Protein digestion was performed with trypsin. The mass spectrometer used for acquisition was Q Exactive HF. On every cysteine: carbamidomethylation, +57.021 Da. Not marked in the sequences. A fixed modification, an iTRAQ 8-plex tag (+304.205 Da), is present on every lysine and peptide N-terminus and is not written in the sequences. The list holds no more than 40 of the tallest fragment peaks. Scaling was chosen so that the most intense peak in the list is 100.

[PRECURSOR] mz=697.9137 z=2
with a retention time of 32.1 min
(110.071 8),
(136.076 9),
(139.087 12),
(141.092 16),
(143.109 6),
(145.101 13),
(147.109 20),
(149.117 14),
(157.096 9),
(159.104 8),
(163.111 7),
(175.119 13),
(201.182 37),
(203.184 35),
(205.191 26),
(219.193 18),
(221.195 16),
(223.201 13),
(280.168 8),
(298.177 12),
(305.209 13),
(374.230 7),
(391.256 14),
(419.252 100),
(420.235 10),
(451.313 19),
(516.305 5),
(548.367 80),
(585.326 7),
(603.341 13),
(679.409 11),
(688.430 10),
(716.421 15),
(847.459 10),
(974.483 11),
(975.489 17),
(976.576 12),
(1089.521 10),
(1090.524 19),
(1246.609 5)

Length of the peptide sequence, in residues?
7 residues.

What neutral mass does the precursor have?
Subtract 1.00728 from the m/z and multiply the result by 2: 1393.813 Da.

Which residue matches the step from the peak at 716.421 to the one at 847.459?
Peak-to-peak difference 131.038; matches methionine (M), residue mass 131.040.

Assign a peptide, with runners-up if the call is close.
NPSLMPK
Reliability: secure, 99%
Other candidates: none

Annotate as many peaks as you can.
451.313 → y1 +K
548.367 → y2 +P
679.409 → y3 +M
976.576 → y6 +PSL
419.252 → b1 +N
516.305 → b2 +P
603.341 → b3 +S
716.421 → b4 +L
847.459 → b5 +M
585.326 → b3-H2O
391.256 → a1
688.430 → a4
298.177 → int PSL
305.209 → whole tag

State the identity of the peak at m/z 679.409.
The annotation at m/z 679.409 is y3, which stands for the last 3 residues (MPK), charge 1+.

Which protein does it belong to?
FACT complex subunit (SUPT16H, A0A452E9E4), residues 514 to 520 (other genes whose proteins hold it: 2).